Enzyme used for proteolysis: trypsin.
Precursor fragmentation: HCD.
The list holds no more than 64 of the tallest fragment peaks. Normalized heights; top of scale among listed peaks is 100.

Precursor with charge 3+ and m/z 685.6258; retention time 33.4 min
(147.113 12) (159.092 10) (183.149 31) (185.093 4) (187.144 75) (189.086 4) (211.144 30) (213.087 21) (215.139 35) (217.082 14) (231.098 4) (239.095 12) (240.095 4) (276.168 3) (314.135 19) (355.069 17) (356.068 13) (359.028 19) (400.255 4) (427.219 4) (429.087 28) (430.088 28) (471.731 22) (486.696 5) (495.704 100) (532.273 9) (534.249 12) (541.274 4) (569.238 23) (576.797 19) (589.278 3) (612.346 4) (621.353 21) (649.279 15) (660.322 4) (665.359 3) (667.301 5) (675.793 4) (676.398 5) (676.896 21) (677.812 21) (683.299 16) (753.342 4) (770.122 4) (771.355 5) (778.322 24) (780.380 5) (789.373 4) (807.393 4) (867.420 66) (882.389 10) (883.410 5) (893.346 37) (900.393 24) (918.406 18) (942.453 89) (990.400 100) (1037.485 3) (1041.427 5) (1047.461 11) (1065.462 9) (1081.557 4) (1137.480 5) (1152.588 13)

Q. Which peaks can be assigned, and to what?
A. 231.10 is a_2+, 276.17 is y_2+, 486.70 is y_8-H2O++, 495.70 is y_8++, 534.25 is y_4+, 569.24 is y_9++, 649.28 is y_5+, 771.36 is b_7-H2O+, 778.32 is y_6+, 893.35 is y_7+, 900.39 is b_8-H2O+, 918.41 is b_8+, 990.40 is y_8+, 1037.49 is a_9+, 1047.46 is b_9-H2O+, 1065.46 is b_9+, 1137.48 is y_9+

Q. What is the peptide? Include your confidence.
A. EEAKTETEFPDEDEETR
How sure: almost certain
Runners-up: none

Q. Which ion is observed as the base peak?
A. The peak at m/z 495.704 is the ion y_8++, which here means the last 8 residues (PDEDEETR), charge 2+.

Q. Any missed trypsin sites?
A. Missed cleavages: 1; C-terminal to K4.

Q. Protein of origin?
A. RNA-binding protein 33 (RBM33, Q96EV2), residues 772 to 788.